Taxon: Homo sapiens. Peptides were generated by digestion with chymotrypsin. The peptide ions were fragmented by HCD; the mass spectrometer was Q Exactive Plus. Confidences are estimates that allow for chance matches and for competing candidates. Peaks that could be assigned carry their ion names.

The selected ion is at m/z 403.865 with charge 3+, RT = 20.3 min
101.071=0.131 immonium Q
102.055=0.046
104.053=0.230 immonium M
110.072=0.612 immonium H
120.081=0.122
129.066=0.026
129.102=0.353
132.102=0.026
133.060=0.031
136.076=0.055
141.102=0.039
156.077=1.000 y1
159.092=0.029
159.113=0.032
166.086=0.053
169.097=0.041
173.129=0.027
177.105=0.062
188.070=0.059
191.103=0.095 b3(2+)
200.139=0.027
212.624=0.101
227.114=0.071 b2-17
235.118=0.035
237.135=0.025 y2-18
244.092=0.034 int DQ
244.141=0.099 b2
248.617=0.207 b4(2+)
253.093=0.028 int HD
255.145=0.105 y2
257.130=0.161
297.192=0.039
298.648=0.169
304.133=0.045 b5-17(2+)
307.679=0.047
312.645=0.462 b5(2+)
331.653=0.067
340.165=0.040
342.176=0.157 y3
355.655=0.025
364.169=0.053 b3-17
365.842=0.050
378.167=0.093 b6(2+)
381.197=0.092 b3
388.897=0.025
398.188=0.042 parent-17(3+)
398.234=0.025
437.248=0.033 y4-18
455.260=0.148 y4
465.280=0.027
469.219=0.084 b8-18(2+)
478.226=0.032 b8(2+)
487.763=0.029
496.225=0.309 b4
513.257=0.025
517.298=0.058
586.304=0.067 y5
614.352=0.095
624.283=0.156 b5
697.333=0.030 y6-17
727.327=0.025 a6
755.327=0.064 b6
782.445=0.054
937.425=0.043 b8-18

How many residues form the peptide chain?
Peptide length = 10 residues.

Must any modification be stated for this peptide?
Negative.

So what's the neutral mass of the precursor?
Applying (m/z − 1.00728) × 3 yields 1208.573 Da.

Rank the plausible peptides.
#1 SRHDQMLSVH (confidence 99%)

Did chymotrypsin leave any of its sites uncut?
1 missed, following L7.

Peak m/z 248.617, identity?
m/z 248.617 corresponds to b4(2+), i.e. the first 4 residues (SRHD), charge 2+.

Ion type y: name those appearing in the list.
y1, y2, y3, y4 and y5.